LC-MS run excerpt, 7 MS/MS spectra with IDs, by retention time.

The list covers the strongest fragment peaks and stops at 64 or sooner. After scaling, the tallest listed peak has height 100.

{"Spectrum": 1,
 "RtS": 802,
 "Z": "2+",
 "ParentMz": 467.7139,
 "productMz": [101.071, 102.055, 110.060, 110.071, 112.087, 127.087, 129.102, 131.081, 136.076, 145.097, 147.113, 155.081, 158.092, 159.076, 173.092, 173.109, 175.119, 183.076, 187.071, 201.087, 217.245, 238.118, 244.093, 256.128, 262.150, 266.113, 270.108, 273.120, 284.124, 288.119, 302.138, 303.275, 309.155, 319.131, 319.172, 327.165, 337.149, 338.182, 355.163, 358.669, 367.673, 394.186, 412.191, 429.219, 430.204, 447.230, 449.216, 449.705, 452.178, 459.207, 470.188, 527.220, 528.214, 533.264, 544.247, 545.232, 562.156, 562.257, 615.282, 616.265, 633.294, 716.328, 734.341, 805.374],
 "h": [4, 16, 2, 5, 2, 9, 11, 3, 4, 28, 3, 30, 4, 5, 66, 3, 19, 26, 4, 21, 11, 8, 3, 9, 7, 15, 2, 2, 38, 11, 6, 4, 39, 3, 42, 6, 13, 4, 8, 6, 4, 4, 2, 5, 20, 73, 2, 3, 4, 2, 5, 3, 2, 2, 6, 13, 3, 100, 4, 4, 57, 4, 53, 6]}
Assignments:
- 175.119: y1 +R
- 262.150: y2 +S
- 319.172: y3 +G
- 447.230: y4 +Q
- 562.257: y5 +D
- 633.294: y6 +A
- 734.341: y7 +T
- 367.673: y7²⁺
- 805.374: y8 +A
- 201.087: b2 +EA
- 302.138: b3 +T
- 158.092: y1-NH3
- 429.219: y4-H2O
- 430.204: y4-NH3
- 544.247: y5-H2O
- 545.232: y5-NH3
- 273.120: y5-NH3²⁺
- 615.282: y6-H2O
- 716.328: y7-H2O
- 358.669: y7-H2O²⁺
- 394.186: y8-H2O²⁺
- 183.076: b2-H2O
- 284.124: b3-H2O
- 355.163: b4-H2O
- 470.188: b5-H2O
- 102.055: a1
- 173.092: a2
- 159.076: int AD-CO
- 187.071: int AD
- 244.093: int DQ
- 270.108: int TAD-H2O
- 288.119: int TAD
- 101.071: imm Q
- 112.087: imm R-NH3
Likeliest peptide: EATADQGSR
Chance of being right: 0.99
Error: -2.1 ppm | Bonds covered: 8 of 8 | Source protein: Proline-rich transmembrane protein 2 (PRRT2, Q7Z6L0)

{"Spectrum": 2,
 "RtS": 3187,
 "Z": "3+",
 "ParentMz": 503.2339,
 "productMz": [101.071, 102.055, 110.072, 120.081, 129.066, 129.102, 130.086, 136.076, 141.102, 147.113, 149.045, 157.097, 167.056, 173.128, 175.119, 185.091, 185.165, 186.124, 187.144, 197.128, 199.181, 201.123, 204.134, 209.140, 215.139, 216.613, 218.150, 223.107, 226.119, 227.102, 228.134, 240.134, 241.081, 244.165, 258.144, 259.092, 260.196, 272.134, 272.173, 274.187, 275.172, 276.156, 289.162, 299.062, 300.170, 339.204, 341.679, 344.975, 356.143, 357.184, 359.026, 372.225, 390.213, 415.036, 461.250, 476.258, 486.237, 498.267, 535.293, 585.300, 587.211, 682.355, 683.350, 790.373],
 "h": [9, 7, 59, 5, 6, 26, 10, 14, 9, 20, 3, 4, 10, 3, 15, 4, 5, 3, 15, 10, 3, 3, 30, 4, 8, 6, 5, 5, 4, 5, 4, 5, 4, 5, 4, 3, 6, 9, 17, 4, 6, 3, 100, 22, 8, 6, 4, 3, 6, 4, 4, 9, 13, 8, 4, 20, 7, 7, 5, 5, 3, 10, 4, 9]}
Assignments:
- 175.119: y1 +R
- 272.173: y2 +P
- 498.267: y4 +PE
- 585.300: y5 +S
- 682.355: y6 +P
- 341.679: y6²⁺
- 461.250: y9²⁺ +PAA
- 587.211: b5
- 102.055: imm E
Likeliest peptide: AC[Carbamidomethyl]PEEPAAPSPEPR
Chance of being right: 0.90
Error: +1.7 ppm | Bonds covered: 6 of 13 | Source protein: Kelch repeat and BTB domain-containing protein 11 (KBTBD11, O94819)

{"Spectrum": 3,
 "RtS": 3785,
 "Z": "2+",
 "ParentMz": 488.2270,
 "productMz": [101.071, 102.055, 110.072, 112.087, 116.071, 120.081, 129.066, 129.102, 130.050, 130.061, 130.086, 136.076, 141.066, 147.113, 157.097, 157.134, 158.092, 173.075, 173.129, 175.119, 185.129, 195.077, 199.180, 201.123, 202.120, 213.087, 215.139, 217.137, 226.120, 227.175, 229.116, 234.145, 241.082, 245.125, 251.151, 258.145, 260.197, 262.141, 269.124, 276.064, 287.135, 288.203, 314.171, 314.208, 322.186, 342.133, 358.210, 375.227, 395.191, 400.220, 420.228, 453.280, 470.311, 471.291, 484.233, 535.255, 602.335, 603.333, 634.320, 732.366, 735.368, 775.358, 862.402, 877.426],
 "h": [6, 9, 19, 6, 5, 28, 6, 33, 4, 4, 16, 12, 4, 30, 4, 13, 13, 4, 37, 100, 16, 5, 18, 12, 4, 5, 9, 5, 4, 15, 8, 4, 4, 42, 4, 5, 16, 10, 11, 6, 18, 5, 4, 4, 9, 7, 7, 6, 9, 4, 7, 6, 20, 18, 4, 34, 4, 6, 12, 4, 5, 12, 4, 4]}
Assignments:
- 147.113: y1 +K
- 260.197: y2 +L
- 420.228: y3 +C[Carbamidomethyl]
- 535.255: y4 +D
- 634.320: y5 +V
- 735.368: y6 +T
- 241.082: b2 +[Gln->pyro-Glu]-QE
- 342.133: b3 +T
- 129.102: y1-H2O
- 130.086: y1-NH3
- 213.087: a2
- 101.071: imm Q
- 102.055: imm E
Likeliest peptide: [Gln->pyro-Glu]-QETVDC[Carbamidomethyl]LK
Chance of being right: 0.99
Error: +1.6 ppm | Bonds covered: 6 of 7

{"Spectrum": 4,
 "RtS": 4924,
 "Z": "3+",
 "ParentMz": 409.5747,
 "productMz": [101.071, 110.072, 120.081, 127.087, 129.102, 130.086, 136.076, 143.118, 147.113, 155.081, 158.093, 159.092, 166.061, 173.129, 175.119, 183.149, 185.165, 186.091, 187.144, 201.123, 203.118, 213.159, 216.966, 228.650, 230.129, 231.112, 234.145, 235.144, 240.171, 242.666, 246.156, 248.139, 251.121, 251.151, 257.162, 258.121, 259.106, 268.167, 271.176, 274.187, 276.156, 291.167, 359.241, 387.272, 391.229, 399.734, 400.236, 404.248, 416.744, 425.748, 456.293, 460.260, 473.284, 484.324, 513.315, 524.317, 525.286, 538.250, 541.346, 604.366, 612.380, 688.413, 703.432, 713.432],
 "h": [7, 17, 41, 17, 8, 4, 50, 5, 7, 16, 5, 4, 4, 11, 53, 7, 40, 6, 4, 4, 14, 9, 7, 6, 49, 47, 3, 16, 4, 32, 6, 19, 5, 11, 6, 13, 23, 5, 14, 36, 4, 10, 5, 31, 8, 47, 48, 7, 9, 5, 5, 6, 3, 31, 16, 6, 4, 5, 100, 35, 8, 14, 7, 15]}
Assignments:
- 175.119: y1 +R
- 246.156: y2 +A
- 359.241: y3 +I
- 456.293: y4 +P
- 228.650: y4²⁺
- 513.315: y5 +G
- 257.162: y5²⁺
- 612.380: y6 +V
- 713.432: y7 +T
- 425.748: y8²⁺ +H
- 158.093: y1-NH3
- 416.744: y8-H2O²⁺
- 473.284: y9-H2O²⁺
- 248.139: b4-H2O²⁺
- 235.144: a2
- 268.167: int GPI
- 110.072: imm H
- 136.076: imm Y
Likeliest peptide: YVIHTVGPIAR picked at isotope +1
Chance of being right: 0.90
Runners-up: RRSSQAGIPVR, probability 0.05
The fragments do not clearly separate these candidates.
Bonds covered: 8 of 10

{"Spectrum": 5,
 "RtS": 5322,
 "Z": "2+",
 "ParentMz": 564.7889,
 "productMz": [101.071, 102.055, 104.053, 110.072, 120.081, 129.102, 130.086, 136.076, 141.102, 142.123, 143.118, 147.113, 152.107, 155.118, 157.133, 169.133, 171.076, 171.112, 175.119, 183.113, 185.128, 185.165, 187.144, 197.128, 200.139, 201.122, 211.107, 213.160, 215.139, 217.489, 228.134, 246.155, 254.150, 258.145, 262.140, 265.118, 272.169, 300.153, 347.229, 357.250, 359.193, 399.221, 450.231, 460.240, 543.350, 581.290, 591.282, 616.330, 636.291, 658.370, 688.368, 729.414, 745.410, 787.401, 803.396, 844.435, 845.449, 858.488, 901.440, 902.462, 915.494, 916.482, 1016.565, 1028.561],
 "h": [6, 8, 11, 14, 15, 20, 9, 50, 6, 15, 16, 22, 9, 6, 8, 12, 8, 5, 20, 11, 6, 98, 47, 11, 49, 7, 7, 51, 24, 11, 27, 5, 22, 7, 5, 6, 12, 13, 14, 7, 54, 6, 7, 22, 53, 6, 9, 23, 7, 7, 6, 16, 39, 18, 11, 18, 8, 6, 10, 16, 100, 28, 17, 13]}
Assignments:
- 147.113: y1 +K
- 591.282: y4 +WEE
- 787.401: y6 +PV
- 901.440: y7 +N
- 228.134: b2 +NL
- 129.102: y1-H2O
- 130.086: y1-NH3
- 258.145: y2-H2O
- 211.107: b2-NH3
- 200.139: a2
- 102.055: imm E
Likeliest peptide: NLNPVWEEK
Chance of being right: 0.90
Error: +1.9 ppm | Bonds covered: 4 of 8
Probably co-isolated: VLADLGVTPDK [z=2] - b2 213.160, y2 262.140, y3 359.193, b4 399.221, y4 460.240, y6 616.330, y7 729.414, y8 844.435, y10 1028.561

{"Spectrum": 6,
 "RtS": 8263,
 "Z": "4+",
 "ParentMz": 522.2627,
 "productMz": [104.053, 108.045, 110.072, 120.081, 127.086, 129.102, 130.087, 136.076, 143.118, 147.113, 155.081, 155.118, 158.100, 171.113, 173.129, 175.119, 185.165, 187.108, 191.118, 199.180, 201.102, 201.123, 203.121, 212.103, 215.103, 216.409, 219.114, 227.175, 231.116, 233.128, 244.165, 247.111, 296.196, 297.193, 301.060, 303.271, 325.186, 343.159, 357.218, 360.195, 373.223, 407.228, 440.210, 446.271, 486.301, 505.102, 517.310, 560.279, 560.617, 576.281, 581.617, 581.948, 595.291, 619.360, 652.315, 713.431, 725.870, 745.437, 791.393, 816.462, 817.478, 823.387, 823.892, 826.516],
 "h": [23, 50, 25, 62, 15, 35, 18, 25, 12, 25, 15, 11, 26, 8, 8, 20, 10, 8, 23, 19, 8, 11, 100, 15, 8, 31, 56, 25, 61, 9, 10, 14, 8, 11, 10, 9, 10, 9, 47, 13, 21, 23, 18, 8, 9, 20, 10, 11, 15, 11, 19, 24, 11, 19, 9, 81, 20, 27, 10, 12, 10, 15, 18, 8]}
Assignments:
- 147.113: y1 +K
- 407.228: y3 +PY
- 652.315: y10²⁺
- 823.387: y14²⁺
- 581.617: y15³⁺ +P
- 231.116: b2 +MV
- 129.102: y1-H2O
- 130.087: y1-NH3
- 791.393: y14-CH4SO²⁺
- 203.121: a2
- 212.103: int PGG
- 325.186: int IPGG
- 343.159: int GGID
- 440.210: int PGGID
- 104.053: imm M
- 110.072: imm H
- 120.081: imm F
- 136.076: imm Y
- 581.948: y15³⁺ M+1
- 823.892: y14²⁺ M+1
Likeliest peptide: MVIPGGIDVHTHFQM[Oxidation]PYK
Chance of being right: 0.85
Runners-up: something unlisted, probability 0.15
Error: +2.0 ppm | Bonds covered: 6 of 17 | Source protein: Dihydropyrimidinase-related protein 3 (DPYSL3, Q14195)

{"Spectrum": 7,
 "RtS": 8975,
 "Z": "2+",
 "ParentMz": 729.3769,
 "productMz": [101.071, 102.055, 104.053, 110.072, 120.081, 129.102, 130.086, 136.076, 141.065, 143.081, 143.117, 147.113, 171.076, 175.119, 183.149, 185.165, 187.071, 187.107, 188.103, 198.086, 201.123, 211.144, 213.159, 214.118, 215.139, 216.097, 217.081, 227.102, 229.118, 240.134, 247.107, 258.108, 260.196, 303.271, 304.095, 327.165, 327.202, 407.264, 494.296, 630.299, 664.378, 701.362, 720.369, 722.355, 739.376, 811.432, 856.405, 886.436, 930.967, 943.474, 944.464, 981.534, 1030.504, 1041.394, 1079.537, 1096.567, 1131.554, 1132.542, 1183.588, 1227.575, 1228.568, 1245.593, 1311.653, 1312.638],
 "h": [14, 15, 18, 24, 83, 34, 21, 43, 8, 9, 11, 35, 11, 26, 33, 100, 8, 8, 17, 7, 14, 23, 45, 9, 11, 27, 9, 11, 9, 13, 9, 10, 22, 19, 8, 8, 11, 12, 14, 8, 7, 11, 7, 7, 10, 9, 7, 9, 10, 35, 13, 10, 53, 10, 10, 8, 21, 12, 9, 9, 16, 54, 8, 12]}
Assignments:
- 147.113: y1 +K
- 260.196: y2 +L
- 407.264: y3 +F
- 494.296: y4 +S
- 739.376: y6 +NM
- 886.436: y7 +F
- 943.474: y8 +G
- 1030.504: y9 +S
- 1131.554: y10 +T
- 1245.593: y11 +N
- 213.159: b2 +LV
- 327.202: b3 +N
- 1311.653: b12
- 129.102: y1-H2O
- 130.086: y1-NH3
- 722.355: y6-NH3
- 1227.575: y11-H2O
- 1228.568: y11-NH3
- 701.362: b7-H2O
- 185.165: a2
- 720.369: parent-H2O²⁺
- 188.103: int NT-CO
- 198.086: int NT-H2O
- 214.118: int VN
- 216.097: int NT
- 104.053: imm M
- 120.081: imm F
Likeliest peptide: LVNTSGFNMSFLK
Chance of being right: 0.99
Error: +0.6 ppm | Bonds covered: 10 of 12 | Source protein: Voltage-dependent R-type calcium channel subunit alpha-1E (CACNA1E, Q15878)

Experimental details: Species sampled: Homo sapiens. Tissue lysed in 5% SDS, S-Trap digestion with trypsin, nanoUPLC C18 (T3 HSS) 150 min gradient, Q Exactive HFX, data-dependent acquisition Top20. The proteins were cleaved with trypsin. Precursor fragmentation: HCD.